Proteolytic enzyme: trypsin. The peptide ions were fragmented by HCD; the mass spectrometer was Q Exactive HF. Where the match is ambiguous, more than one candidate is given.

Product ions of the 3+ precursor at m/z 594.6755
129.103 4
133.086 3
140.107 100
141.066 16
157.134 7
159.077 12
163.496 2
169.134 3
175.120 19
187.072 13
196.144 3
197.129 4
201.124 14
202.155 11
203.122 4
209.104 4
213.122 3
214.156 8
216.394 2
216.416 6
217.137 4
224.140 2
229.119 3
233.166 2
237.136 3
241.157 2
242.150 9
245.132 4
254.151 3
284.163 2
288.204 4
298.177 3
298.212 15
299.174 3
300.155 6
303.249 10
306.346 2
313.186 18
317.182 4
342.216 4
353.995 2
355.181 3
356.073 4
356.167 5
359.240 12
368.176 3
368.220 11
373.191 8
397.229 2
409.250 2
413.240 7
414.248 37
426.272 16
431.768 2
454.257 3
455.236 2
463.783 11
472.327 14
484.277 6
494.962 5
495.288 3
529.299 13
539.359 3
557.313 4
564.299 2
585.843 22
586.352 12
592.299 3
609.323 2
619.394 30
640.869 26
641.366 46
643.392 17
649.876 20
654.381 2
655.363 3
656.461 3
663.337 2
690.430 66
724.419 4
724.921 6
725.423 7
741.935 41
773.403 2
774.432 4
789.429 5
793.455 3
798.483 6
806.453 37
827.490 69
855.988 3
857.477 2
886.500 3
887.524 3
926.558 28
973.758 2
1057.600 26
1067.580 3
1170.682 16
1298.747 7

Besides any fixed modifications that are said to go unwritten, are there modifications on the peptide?
Yes, as follows: propionylation on K4 and propionylation on K13.

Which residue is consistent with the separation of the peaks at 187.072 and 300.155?
The peaks are 113.083 apart, matching leucine or isoleucine (L/I) with residue mass 113.084.

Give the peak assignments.
175.120 [y1]; 359.240 [y2]; 472.327 [y3]; 619.394 [y4]; 690.430 [y5]; 827.490 [y6]; 414.248 [y6 2+]; 926.558 [y7]; 463.783 [y7 2+]; 1057.600 [y8]; 529.299 [y8 2+]; 1170.682 [y9]; 585.843 [y9 2+]; 1298.747 [y10]; 649.876 [y10 2+]; 741.935 [y11 2+]; 494.962 [y11 3+]; 798.483 [y12 2+]; 855.988 [y13 2+]; 187.072 [b2]; 300.155 [b3]; 484.277 [b4]; 725.423 [b6]; 342.216 [y2-NH3]; 641.366 [y10-NH3 2+]; 159.077 [a2]; 201.124 [int. DL-CO]; 209.104 [int. HA]; 214.156 [int. QL-CO]; 217.137 [int. LM-CO]; 229.119 [int. DL]; 237.136 [int. VH]; 242.150 [int. QL]; 245.132 [int. LM]; 298.212 [int. LK(+56.03)]; 313.186 [int. K(+56.03)Q]; 368.176 [int. MVH]; 373.191 [int. QLM]; 413.240 [int. DLK(+56.03)]; 426.272 [int. LK(+56.03)Q]; 539.359 [int. LK(+56.03)QL]; 557.313 [int. K(+56.03)QLM]

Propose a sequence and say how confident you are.
ADLK(+56.03)QLMVHAFIK(+56.03)R
Match probability: 90%